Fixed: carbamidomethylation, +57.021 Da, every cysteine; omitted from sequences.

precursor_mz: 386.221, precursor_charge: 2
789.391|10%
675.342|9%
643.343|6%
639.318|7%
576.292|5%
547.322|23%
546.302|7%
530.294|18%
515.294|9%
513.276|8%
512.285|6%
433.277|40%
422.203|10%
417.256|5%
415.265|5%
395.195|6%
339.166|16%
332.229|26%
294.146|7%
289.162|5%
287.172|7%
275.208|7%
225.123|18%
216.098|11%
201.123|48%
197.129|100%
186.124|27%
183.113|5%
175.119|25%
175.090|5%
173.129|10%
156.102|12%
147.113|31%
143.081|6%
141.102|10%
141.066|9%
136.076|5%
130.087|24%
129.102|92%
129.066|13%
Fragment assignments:
147.11 y(1)
275.21 y(2)
332.23 y(3)
433.28 y(4)
547.32 y(5)
225.12 b(2)
339.17 b(3)
129.10 y(1)-H2O
130.09 y(1)-NH3
415.27 y(4)-H2O
530.29 y(5)-NH3
422.20 b(4)-H2O
197.13 a(2)
186.12 internal-GK
216.10 internal-NT
287.17 internal-TGK
Proposed sequence: [Gln->pyro-Glu]-QLNTGKK 99%
PTMs: cyclisation to pyroglutamate on the N-terminus; Formula: C33H58N10O11; Calculated monoisotopic mass: 770.4287 Da; Intensity explained: 65%; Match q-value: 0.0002; Source protein: Prostate and testis expressed protein 4 (Pate4, Q09098); Position in protein: 78-84; Species: Mus musculus; Precursor neutral mass: 770.427 Da

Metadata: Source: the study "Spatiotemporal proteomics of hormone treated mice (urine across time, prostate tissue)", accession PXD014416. Organism of origin: Mus musculus. Recorded for this sample: material: prostate; treatment: untreated; time: 8 weeks. For digestion, trypsin was used. Spectra from Q Exactive, fragmentation method HCD.